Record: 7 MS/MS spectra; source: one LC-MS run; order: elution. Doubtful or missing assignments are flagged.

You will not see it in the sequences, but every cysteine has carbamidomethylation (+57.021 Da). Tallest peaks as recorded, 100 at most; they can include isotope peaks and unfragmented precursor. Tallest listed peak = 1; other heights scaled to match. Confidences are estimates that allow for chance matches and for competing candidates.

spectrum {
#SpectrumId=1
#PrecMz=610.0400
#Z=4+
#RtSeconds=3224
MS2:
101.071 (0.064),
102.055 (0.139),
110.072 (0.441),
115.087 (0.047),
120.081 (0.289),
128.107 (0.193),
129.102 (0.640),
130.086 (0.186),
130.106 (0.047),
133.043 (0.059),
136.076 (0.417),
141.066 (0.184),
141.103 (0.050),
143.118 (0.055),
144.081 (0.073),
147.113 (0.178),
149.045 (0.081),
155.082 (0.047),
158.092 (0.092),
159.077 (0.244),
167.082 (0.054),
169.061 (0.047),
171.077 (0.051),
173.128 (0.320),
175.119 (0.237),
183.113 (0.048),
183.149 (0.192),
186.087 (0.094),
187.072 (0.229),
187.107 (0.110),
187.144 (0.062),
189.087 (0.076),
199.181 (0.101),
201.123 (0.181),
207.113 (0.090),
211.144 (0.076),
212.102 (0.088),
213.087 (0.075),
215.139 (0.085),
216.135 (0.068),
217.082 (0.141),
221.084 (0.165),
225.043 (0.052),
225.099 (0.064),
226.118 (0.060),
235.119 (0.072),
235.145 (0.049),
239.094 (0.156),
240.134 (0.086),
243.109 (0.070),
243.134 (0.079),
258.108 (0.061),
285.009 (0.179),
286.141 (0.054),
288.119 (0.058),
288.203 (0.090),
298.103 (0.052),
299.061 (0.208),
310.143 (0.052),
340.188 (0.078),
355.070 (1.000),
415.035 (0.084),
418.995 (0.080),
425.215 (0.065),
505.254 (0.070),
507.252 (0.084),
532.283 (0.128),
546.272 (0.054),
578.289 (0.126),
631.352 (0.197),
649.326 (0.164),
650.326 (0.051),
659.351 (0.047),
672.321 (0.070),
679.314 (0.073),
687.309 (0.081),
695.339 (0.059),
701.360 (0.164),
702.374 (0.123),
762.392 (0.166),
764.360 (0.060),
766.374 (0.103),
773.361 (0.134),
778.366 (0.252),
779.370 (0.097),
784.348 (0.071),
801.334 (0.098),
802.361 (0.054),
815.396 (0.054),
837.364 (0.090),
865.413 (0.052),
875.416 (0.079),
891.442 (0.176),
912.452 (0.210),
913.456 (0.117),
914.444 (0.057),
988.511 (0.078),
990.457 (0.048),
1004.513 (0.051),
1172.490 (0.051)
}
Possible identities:
1. VTGEADVEFATHEDAVAAM(+15.99)SKDK (high, 90%)
Modifications: oxidation on M19
Peak assignments: 102.055 (Imm-E), 110.072 (Imm-H), 120.081 (Imm-F), 129.102 (y1-H2O), 130.086 (y1-NH3), 130.106 (y1-H2O M+1), 147.113 (y1), 173.128 (a2), 183.113 (b2-H2O), 187.107 (y3-NH3++), 201.123 (b2), 240.134 (b3-H2O), 672.321 (b7), 695.339 (y6), 702.374 (y7-CH4SO), 766.374 (y7), 990.457 (y18++)

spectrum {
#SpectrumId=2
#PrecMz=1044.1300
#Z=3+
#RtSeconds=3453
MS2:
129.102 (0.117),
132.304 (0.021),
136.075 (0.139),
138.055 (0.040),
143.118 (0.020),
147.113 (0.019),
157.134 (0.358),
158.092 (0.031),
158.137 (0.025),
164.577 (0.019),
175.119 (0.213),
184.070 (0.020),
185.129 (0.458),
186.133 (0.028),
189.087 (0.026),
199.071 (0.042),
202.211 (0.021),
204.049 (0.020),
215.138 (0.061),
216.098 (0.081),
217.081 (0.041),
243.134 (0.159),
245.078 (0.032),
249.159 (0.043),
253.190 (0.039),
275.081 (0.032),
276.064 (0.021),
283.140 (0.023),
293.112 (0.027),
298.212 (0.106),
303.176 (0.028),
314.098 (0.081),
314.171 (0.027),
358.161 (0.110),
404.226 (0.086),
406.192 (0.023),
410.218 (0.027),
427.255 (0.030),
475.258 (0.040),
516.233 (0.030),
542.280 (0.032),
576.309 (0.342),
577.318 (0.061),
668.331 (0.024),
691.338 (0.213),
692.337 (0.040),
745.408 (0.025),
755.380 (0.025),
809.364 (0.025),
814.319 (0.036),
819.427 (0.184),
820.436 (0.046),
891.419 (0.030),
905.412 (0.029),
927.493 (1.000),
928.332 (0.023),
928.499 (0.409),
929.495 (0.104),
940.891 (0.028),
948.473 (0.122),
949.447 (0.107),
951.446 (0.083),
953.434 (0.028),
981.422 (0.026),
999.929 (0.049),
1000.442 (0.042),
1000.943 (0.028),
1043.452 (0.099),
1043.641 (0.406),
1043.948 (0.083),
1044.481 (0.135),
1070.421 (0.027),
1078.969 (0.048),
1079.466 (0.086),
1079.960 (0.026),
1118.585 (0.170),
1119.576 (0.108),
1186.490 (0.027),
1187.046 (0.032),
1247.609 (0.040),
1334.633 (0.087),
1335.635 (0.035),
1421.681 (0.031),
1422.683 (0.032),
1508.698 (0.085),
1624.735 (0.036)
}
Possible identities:
1. LALEDSENTASTNCDSSSEGLEKDTATQR picked at isotope +1 (high, 85%)
2. LALEDSEN(+0.98)TASTNCDSSSEGLEKDTATQR (very low, 5%)
Modifications: only the fixed ones
Peak assignments, assuming the first: 157.134 (a2), 158.092 (y1-NH3), 158.137 (a2 M+1), 175.119 (y1), 185.129 (b2), 186.133 (b2 M+1), 189.087 (int(ST)), 199.071 (int(SE-H2O)), 215.138 (int(LE-CO)), 216.098 (int(NT)), 217.081 (int(SE)), 243.134 (int(LE)), 245.078 (int(ED)), 275.081 (int(NC)), 276.064 (int(CD)), 298.212 (b3), 303.176 (y2), 314.171 (int(ALE)), 358.161 (int(LED)), 404.226 (y3), 410.218 (y7++), 427.255 (b4), 475.258 (y4), 542.280 (b5), 576.309 (y5), 577.318 (y5 M+1), 691.338 (y6), 692.337 (y6 M+1), 819.427 (y7), 820.436 (y7 M+1), 940.891 (y17-NH3++), 948.473 (y8), 999.929 (y18++), 1078.969 (y20++), 1079.466 (y20++ M+1), 1079.960 (y20++ M+2), 1118.585 (y10), 1186.490 (y22++), 1247.609 (y11), 1334.633 (y12), 1335.635 (y12 M+1), 1421.681 (y13), 1422.683 (y13 M+1), 1508.698 (y14)

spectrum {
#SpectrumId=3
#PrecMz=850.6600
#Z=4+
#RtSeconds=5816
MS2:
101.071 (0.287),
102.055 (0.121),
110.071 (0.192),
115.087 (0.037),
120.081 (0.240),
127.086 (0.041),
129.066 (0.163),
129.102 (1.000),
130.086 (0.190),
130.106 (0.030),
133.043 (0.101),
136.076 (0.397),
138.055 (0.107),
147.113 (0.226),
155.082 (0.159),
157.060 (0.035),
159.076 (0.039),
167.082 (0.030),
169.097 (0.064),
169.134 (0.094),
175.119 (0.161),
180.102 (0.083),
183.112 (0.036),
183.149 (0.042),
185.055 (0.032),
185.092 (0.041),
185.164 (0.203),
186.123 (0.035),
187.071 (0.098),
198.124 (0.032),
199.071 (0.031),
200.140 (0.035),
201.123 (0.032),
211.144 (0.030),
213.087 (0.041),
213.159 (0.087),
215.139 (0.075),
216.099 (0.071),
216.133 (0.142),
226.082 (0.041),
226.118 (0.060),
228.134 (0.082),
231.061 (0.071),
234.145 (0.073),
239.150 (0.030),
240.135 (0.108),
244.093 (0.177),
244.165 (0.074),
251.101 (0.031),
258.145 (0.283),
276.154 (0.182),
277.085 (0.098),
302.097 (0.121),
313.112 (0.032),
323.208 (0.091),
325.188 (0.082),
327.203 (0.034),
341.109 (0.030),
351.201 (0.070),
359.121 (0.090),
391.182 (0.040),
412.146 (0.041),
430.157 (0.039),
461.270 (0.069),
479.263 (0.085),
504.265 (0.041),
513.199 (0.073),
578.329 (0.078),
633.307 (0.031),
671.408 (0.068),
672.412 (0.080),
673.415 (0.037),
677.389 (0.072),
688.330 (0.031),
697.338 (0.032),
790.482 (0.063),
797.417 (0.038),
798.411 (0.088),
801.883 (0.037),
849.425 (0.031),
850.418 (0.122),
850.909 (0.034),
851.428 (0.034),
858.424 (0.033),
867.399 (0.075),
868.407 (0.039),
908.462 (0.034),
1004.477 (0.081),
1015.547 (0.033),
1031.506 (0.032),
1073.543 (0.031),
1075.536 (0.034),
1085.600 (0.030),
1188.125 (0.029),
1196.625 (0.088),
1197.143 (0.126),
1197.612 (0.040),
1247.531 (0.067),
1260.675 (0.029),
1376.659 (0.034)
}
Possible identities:
1. GADDAM(+15.99)ESSKPGPVQVVLVQKDQHSFELDEK (high, 90%)
Modifications: oxidation on M6
Peak assignments: 101.071 (a2), 102.055 (Imm-E), 110.071 (Imm-H), 120.081 (Imm-F), 129.066 (b2), 129.102 (y1-H2O), 130.086 (y1-NH3), 130.106 (y1-H2O M+1), 147.113 (y1), 216.099 (a3), 226.082 (b3-H2O), 244.093 (b3), 258.145 (y2-H2O), 276.154 (y2), 302.097 (int(ADD)), 325.188 (int(PVQ)), 327.203 (int(VQV)), 341.109 (b4-H2O), 351.201 (int(PGPV)), 359.121 (b4), 391.182 (y3), 412.146 (b5-H2O), 430.157 (b5), 479.263 (int(PGPVQ)), 504.265 (y4), 578.329 (int(PGPVQV)), 633.307 (y5), 688.330 (y11++), 801.883 (y13++), 858.424 (y14++), 867.399 (y7), 868.407 (y7 M+1), 1004.477 (y8), 1188.125 (y21-NH3++), 1196.625 (y21++), 1260.675 (y22++)

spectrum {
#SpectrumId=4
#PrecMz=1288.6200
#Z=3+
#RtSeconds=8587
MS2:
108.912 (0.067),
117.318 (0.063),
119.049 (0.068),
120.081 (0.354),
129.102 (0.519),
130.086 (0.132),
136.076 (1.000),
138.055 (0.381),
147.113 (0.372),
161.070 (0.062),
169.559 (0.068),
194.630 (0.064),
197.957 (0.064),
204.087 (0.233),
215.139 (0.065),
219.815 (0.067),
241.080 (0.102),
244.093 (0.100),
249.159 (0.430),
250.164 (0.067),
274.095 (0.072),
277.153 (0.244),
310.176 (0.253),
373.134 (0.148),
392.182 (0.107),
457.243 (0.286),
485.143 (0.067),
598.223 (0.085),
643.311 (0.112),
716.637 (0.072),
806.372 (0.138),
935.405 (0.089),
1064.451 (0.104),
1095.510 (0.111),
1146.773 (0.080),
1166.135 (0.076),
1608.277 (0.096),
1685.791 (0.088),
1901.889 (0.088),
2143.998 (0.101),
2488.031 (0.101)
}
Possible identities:
1. YIDQEELNKTKPIWTRNPDDITQEEYGEFYK picked at isotope +1 (low, 55%)
2. YIDQEELN(+0.98)KTKPIWTRNPDDITQEEYGEFYK (very low, 15%)
3. YIDQEELNKTKPIWTRN(+0.98)PDDITQEEYGEFYK (very low, 10%)
4. YIDQEELNKTKPIWTRNPDDITQ(+0.98)EEYGEFYK (very low, 10%)
Peak assignments, assuming the first: 120.081 (Imm-F), 129.102 (y1-H2O), 130.086 (y1-NH3), 136.076 (Imm-Y), 147.113 (y1), 215.139 (int(IT)), 244.093 (int(DQ)), 249.159 (a2), 250.164 (a2 M+1), 277.153 (b2), 310.176 (y2), 373.134 (int(DQE)), 392.182 (b3), 457.243 (y3), 643.311 (y5), 806.372 (y6), 935.405 (y7), 1064.451 (y8)

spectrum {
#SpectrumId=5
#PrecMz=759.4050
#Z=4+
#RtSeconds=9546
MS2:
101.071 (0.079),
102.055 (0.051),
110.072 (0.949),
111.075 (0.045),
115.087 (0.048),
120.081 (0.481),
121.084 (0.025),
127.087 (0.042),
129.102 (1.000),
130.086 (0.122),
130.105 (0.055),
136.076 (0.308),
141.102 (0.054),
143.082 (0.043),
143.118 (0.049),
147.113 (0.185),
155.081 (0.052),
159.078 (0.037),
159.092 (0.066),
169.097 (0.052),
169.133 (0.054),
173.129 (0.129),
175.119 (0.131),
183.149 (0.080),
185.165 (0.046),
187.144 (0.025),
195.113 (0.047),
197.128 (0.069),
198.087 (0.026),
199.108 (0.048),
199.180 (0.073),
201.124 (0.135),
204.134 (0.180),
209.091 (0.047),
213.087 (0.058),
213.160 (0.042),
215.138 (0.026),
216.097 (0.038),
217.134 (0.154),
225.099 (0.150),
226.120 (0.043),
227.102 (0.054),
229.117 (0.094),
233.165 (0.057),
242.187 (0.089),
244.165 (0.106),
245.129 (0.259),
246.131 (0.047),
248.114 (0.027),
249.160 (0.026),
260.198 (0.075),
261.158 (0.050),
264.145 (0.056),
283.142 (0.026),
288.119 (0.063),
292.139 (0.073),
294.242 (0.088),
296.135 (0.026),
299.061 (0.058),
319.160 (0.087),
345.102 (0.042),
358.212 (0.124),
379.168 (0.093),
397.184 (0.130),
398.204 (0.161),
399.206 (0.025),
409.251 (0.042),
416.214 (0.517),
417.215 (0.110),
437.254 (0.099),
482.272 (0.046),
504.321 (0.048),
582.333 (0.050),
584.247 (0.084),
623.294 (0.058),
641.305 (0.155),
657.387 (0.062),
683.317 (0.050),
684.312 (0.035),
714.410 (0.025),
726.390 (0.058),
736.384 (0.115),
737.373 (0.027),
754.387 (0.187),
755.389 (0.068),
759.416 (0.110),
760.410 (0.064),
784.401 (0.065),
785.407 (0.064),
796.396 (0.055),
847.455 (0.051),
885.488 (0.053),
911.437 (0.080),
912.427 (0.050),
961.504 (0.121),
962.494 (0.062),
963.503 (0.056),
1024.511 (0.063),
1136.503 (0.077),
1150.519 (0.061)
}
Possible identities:
1. HSATPFLKVEPFLPGHYEVLDLKPN(+0.98)GK (very high, 99%)
Modifications: deamidation on N25
Peak assignments: 102.055 (Imm-E), 110.072 (Imm-H), 111.075 (Imm-H M+1), 120.081 (Imm-F), 121.084 (Imm-F M+1), 127.087 (int(PG-CO)), 129.102 (y1-H2O), 130.086 (y1-NH3), 130.105 (y1-H2O M+1), 136.076 (Imm-Y), 147.113 (y1), 155.081 (int(PG)), 159.078 (int(SA)), 185.165 (int(VL-CO)), 199.108 (int(TP)), 201.124 (int(VE-CO)), 204.134 (y2), 209.091 (int(EP-H2O)), 213.087 (int(PN(+0.98))), 213.160 (int(VL)), 217.134 (int(PF-CO)), 225.099 (b2), 227.102 (int(EP)), 229.117 (int(VE)), 233.165 (int(FL-CO)), 242.187 (int(LK)), 245.129 (int(PF)), 246.131 (int(PF) M+1), 261.158 (int(FL)), 264.145 (y5-NH3++), 292.139 (int(PGH)), 296.135 (b3), 319.160 (y3), 358.212 (int(PFL)), 379.168 (b4-H2O), 397.184 (b4), 398.204 (y4-H2O), 399.206 (y4-H2O M+1), 416.214 (y4), 417.215 (int(ATPF)), 482.272 (b9-H2O++), 584.247 (int(PGHYE)), 623.294 (b6-H2O), 641.305 (b6), 657.387 (y6), 683.317 (int(PGHYEV)), 726.390 (a7), 736.384 (b7-H2O), 754.387 (b7), 755.389 (b7 M+1), 784.401 (y14++), 885.488 (y8), 961.504 (b17++)

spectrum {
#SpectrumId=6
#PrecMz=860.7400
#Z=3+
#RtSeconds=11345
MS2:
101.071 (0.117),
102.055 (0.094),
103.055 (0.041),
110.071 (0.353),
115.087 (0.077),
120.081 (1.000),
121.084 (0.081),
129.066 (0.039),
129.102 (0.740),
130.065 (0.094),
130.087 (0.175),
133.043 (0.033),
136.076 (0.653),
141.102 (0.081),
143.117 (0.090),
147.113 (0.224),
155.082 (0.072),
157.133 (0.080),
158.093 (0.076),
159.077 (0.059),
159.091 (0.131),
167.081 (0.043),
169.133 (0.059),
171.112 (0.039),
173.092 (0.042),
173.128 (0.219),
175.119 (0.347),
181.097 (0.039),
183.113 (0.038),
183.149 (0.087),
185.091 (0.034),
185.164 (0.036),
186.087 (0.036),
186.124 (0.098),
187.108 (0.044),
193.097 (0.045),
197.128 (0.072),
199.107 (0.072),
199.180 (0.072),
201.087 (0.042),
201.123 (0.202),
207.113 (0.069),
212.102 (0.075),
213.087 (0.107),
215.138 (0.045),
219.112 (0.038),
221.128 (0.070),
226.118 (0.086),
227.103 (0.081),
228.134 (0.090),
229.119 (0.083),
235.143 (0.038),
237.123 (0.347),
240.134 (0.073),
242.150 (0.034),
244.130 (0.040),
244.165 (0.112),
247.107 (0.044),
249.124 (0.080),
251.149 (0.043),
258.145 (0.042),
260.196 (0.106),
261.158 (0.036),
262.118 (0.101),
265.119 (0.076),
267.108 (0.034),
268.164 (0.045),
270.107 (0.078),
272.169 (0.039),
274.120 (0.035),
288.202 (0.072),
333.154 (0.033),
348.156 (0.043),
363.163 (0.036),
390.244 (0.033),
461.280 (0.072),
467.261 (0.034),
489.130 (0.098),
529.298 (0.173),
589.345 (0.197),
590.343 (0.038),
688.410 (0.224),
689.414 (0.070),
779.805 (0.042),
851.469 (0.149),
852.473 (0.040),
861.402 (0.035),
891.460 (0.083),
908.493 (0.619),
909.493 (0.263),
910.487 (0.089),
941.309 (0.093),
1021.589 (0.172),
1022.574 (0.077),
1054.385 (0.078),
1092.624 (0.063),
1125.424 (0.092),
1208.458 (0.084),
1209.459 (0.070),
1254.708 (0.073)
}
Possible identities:
1. QDDMWEHIATFNALGYVQASKR (high, 90%)
Modifications: none
Peak assignments: 101.071 (a1), 102.055 (Imm-E), 110.071 (Imm-H), 120.081 (Imm-F), 121.084 (Imm-F M+1), 136.076 (Imm-Y), 158.093 (y1-NH3), 159.091 (Imm-W), 175.119 (y1), 242.150 (int(ALG)), 333.154 (int(FNA)), 390.244 (y3), 461.280 (y4), 589.345 (y5), 688.410 (y6), 689.414 (y6 M+1), 851.469 (y7), 852.473 (y7 M+1), 891.460 (y8-NH3), 908.493 (y8), 909.493 (y8 M+1), 1021.589 (y9), 1092.624 (y10)

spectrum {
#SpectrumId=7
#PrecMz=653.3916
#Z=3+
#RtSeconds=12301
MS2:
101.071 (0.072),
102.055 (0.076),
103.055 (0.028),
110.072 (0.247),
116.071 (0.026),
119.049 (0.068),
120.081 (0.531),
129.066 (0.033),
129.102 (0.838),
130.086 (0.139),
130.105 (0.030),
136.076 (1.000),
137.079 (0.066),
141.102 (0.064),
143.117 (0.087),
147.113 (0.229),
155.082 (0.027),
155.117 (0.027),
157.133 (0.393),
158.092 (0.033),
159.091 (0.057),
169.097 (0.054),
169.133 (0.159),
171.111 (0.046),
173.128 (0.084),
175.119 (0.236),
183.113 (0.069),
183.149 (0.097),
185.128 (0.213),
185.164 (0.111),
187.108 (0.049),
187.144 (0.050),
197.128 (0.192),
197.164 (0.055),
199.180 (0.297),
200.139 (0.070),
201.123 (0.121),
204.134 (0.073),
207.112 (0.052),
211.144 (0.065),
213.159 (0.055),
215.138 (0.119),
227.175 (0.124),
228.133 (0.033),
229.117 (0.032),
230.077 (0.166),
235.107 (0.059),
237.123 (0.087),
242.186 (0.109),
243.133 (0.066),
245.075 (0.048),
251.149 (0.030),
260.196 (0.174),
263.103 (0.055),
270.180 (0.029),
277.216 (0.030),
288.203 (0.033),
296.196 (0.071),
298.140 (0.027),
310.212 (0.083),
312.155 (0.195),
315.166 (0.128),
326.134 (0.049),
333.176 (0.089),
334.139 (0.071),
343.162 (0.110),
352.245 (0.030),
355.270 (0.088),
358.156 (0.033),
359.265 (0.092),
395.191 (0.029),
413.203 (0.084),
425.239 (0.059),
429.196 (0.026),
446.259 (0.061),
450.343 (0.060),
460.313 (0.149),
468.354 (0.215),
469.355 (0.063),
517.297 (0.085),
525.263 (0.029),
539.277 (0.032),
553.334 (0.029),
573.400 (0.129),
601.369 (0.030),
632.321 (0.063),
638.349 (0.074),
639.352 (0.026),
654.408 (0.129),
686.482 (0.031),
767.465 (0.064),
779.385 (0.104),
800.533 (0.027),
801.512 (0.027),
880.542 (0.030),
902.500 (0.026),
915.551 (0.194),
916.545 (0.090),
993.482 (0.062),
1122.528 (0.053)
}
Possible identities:
1. LLKIPVDTYNN(+0.98)ILTVLK (low, 60%)
2. LLKIPVDTYN(+0.98)NILTVLK (very low, 35%)
Peak assignments, assuming the first: 129.102 (y1-H2O), 130.086 (y1-NH3), 130.105 (y1-H2O M+1), 136.076 (Imm-Y), 137.079 (Imm-Y M+1), 147.113 (y1), 169.133 (b3-H2O++), 199.180 (a2), 227.175 (b2), 242.186 (y2-H2O), 260.196 (y2), 310.212 (int(IPV)), 312.155 (int(PVD)), 343.162 (int(NN(+0.98)I)), 355.270 (b3), 359.265 (y3), 413.203 (int(PVDT)), 425.239 (int(IPVD)), 450.343 (b4-H2O), 460.313 (y4), 468.354 (b4), 469.355 (b4 M+1), 573.400 (y5), 686.482 (y6), 801.512 (y7), 880.542 (b8), 915.551 (y8)

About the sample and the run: The biological material was derived from Homo sapiens. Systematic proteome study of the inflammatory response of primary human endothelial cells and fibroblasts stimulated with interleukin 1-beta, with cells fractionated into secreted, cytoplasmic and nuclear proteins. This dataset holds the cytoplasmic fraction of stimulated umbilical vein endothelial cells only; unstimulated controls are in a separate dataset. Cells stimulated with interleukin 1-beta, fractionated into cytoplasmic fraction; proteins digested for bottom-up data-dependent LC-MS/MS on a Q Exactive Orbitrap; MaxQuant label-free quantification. The sample: strain: HUVEC (primary human umbilical vein endothelial cells); material: endothelial cells; treatment: interleukin 1-beta; extract: cytoplasmic fraction; method: Q Exactive, data-dependent acquisition, label-free. The protease used was trypsin. Precursors were fragmented using HCD.